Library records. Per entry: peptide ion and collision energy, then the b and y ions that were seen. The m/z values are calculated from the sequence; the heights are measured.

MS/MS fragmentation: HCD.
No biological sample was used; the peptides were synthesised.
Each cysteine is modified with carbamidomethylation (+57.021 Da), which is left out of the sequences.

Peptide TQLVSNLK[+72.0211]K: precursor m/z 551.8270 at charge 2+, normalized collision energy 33
147.113   15 <y(1)>,
230.114   100 <b(2)>,
343.198   24 <b(3)>,
347.229   34 <y(2)>,
442.266   3 <b(4)>,
460.313   11 <y(3)>,
574.356   10 <y(4)>,
661.388   55 <y(5)>,
756.425   1 <b(7)>,
760.456   54 <y(6)>,
873.540   82 <y(7)>,
1001.599   2 <y(8)>

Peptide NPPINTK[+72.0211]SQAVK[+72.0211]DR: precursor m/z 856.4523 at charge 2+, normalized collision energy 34
175.119   19 <y(1)>,
212.103   10 <b(2)>,
290.146   7 <y(2)>,
309.156   13 <b(3)>,
422.240   10 <b(4)>,
490.262   17 <y(3)>,
589.330   11 <y(4)>,
637.330   2 <b(6)>,
660.367   13 <y(5)>,
750.904   12 <y(12)(2+)>,
788.426   11 <y(6)>,
799.431   100 <y(13)(2+)>,
875.458   41 <y(7)>,
1075.574   25 <y(8)>,
1176.622   28 <y(9)>,
1290.665   47 <y(10)>,
1403.749   17 <y(11)>,
1500.802   66 <y(12)>

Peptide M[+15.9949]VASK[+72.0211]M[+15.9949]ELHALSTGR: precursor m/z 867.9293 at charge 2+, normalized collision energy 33
175.119   40 <y(1)>,
232.140   15 <y(2)>,
247.111   58 <b(2)>,
318.148   52 <b(3)>,
333.188   20 <y(3)>,
405.180   7 <b(4)>,
420.220   60 <y(4)>,
533.304   51 <y(5)>,
565.785   5 <y(10)(2+)>,
604.341   84 <y(6)>,
605.296   5 <b(5)>,
665.843   10 <y(11)(2+)>,
709.359   20 <y(12)(2+)>,
741.400   100 <y(7)>,
744.877   37 <y(13)(2+)>,
794.412   9 <y(14)(2+)>,
854.484   49 <y(8)>,
881.374   5 <b(7)>,
983.527   52 <y(9)>,
1130.562   27 <y(10)>,
1202.554   4 <b(10)>,
1315.638   6 <b(11)>,
1330.678   15 <y(11)>,
1417.710   28 <y(12)>,
1488.748   28 <y(13)>

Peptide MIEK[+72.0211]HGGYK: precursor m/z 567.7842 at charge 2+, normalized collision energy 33
147.113   33 <y(1)>,
245.132   17 <b(2)>,
381.201   6 <y(6)(2+)>,
424.219   34 <y(4)>,
445.722   10 <y(7)(2+)>,
502.264   27 <y(8)(2+)>,
561.278   35 <y(5)>,
761.394   31 <y(6)>,
825.392   9 <b(7)>,
890.437   100 <y(7)>,
1003.521   19 <y(8)>

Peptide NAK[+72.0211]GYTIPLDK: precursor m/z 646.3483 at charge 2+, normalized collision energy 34
147.113   10 <y(1)>,
186.087   10 <b(2)>,
262.140   16 <y(2)>,
375.224   7 <y(3)>,
386.203   23 <b(3)>,
443.225   4 <b(4)>,
472.277   100 <y(4)>,
585.361   5 <y(5)>,
686.408   7 <y(6)>,
849.472   5 <y(7)>,
906.493   34 <y(8)>,
917.473   5 <b(8)>,
1106.609   8 <y(9)>

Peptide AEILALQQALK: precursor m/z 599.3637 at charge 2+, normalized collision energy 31
147.113   36 <y(1)>,
201.087   100 <b(2)>,
260.197   11 <y(2)>,
294.179   2 <y(5)(2+)>,
314.171   69 <b(3)>,
331.234   6 <y(3)>,
386.240   4 <y(7)(2+)>,
427.255   12 <b(4)>,
459.293   23 <y(4)>,
587.351   36 <y(5)>,
611.376   1 <b(6)>,
700.435   45 <y(6)>,
739.435   1 <b(7)>,
771.472   99 <y(7)>,
884.556   49 <y(8)>,
997.640   13 <y(9)>

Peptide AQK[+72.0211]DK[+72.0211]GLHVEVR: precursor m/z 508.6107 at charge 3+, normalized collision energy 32
175.119   81 <y(1)>,
200.103   44 <b(2)>,
274.187   45 <y(2)>,
320.182   42 <y(5)(2+)>,
400.219   12 <b(3)>,
403.230   29 <y(3)>,
405.235   29 <y(7)(2+)>,
502.298   25 <y(4)>,
505.293   31 <y(8)(2+)>,
515.246   7 <b(4)>,
562.807   58 <y(9)(2+)>,
625.822   2 <b(10)(2+)>,
639.357   48 <y(5)>,
662.865   100 <y(10)(2+)>,
726.894   3 <y(11)(2+)>,
752.441   4 <y(6)>,
809.463   17 <y(7)>,
885.468   2 <b(7)>,
1009.579   5 <y(8)>,
1124.606   8 <y(9)>

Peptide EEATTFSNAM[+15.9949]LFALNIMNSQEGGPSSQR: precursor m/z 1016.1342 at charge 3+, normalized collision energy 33
175.119   51 <y(1)>,
259.092   17 <b(2)>,
303.178   17 <y(2)>,
330.130   8 <b(3)>,
390.210   31 <y(3)>,
431.177   6 <b(4)>,
574.294   43 <y(5)>,
631.316   25 <y(6)>,
688.337   97 <y(7)>,
817.380   55 <y(8)>,
945.438   27 <y(9)>,
951.405   19 <b(9)>,
1032.470   50 <y(10)>,
1146.513   78 <y(11)>,
1277.554   100 <y(12)>,
1390.638   25 <y(13)>,
1504.681   34 <y(14)>,
1617.765   8 <y(15)>,
1688.802   9 <y(16)>

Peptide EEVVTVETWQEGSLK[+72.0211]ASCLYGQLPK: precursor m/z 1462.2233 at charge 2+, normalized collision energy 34
147.113   21 <y(1)>,
244.166   100 <y(2)>,
259.092   98 <b(2)>,
357.250   31 <y(3)>,
358.161   94 <b(3)>,
457.229   35 <b(4)>,
542.330   48 <y(5)>,
558.277   32 <b(5)>,
657.345   16 <b(6)>,
705.393   49 <y(6)>,
786.388   19 <b(7)>,
818.477   22 <y(7)>,
1593.830   19 <y(14)>

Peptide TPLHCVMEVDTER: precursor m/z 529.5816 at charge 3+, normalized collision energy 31
175.119   86 <y(1)>,
199.108   3 <b(2)>,
304.162   16 <y(2)>,
305.144   16 <b(5)(2+)>,
354.679   18 <b(6)(2+)>,
405.209   57 <y(3)>,
420.199   3 <b(7)(2+)>,
449.251   2 <b(4)>,
484.720   14 <b(8)(2+)>,
520.236   100 <y(4)>,
609.281   24 <b(5)>,
619.305   55 <y(5)>,
638.276   6 <y(10)(2+)>,
694.818   1 <y(11)(2+)>,
708.350   31 <b(6)>,
748.347   65 <y(6)>,
839.390   13 <b(7)>,
879.388   28 <y(7)>,
968.433   15 <b(8)>,
978.456   3 <y(8)>,
1138.487   4 <y(9)>